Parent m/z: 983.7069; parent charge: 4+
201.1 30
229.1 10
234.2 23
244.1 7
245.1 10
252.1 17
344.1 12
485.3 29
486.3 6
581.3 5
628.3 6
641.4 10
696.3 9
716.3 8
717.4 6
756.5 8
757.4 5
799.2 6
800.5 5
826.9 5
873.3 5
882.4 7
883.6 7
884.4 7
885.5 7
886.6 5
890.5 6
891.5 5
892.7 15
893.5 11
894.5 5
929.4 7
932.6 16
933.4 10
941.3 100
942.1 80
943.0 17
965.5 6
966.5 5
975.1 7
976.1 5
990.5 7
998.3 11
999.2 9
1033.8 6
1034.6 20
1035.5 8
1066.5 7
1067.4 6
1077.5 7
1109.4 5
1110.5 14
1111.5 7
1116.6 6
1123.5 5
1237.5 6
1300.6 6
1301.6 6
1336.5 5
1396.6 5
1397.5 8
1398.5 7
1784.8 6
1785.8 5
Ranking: no reliable match

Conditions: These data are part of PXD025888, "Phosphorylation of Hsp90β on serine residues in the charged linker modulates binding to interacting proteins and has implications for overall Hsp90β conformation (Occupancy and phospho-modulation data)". The sample analysed here came from Homo sapiens. The mass spectrometer was Orbitrap Fusion. Fragment masses are of low resolution, good to about 0.5 m/z.